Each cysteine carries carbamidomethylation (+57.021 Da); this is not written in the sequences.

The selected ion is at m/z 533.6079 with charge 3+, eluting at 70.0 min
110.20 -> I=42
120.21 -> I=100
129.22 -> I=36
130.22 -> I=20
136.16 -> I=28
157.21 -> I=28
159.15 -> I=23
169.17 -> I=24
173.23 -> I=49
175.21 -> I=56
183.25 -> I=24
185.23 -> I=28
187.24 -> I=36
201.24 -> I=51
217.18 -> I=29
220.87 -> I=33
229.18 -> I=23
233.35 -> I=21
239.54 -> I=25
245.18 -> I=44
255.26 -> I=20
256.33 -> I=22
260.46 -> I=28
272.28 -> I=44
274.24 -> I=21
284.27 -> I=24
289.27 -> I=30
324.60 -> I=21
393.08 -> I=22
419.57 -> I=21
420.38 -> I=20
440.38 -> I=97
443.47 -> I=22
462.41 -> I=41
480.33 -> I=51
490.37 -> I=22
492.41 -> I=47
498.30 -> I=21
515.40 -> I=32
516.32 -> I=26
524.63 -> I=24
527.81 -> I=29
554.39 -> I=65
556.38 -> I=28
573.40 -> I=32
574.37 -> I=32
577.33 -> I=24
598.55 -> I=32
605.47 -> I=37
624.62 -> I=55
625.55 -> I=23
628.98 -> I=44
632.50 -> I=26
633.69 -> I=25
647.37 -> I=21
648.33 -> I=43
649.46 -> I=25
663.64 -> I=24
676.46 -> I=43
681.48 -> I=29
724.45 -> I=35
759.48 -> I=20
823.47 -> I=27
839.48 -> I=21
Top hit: HNLDPAQM[Oxidation]ALAFVR
ID confidence: secure
Close rivals: none
Formula: C70H111N21O20S
Calculated monoisotopic mass: 1597.8035 Da
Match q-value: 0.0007
Precursor neutral mass: 1597.802 Da
Residues the ladder does not order: H1-L3, A11-F12
Fragment ions: y1 (175.21), y2 (274.24), y4 (492.41), y5 (605.47), y6 (676.46), y7 (823.47), b3 2+ (183.25), b4 (480.33), b5 (577.33), b5 2+ (289.27), b6 (648.33), b8 2+ (462.41), b10 2+ (554.39), b12 2+ (663.64), y1-H2O (157.21), precursor-H2O 3+ (527.81), imm H (110.20), imm F (120.21)

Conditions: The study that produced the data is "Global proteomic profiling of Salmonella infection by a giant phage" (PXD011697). Sample organism: Salmonella phage SPN3US. Experimental condition: material: cells; medium: M9CA medium with glucose. Proteins were proteolysed with trypsin. The instrument in this experiment was Orbitrap Fusion Lumos. Fragments were measured at unit resolution, so match them within 0.5 m/z.